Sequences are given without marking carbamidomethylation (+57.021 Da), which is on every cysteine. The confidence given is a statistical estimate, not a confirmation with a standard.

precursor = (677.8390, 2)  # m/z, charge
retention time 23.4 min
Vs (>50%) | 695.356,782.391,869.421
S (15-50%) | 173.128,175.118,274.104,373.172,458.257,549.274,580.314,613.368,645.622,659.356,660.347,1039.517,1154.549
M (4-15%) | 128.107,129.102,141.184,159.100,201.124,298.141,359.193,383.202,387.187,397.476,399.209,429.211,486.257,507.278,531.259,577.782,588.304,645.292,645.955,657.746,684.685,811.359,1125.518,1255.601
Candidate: VTDGLSSPAQSHR
Chance of being right: 0.99
Other possibilities: none
Elemental formula: C55H91N19O21; Calculated mass: 1353.6637 Da; Share of listed intensity explained: 62%; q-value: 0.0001
Fragment assignments: 173.128 = a2+ | 175.118 = y1+ | 201.124 = b2+ | 274.104 = int(TDG) | 298.141 = b3-H2O+ | 373.172 = b4+ | 387.187 = int(TDGL) | 399.209 = y3+ | 458.257 = a5+ | 486.257 = b5+ | 577.782 = y11++ | 695.356 = y6+ | 782.391 = y7+ | 869.421 = y8+ | 1039.517 = y10+ | 1154.549 = y11+ | 1255.601 = y12+

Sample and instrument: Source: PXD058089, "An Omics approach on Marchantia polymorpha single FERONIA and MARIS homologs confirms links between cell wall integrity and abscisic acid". Material from Marchantia polymorpha was analysed. Sample details: run type: fraction series; material: thallus with rhizoids; pooled conditions: Tak-1, Tak-2, Mpfer-1, Mpmri-1; extract: strong cation exchange fractionation; fraction: SCX fraction 7. Proteins were proteolysed with trypsin. Data were collected with HCD fragmentation on Q Exactive Plus.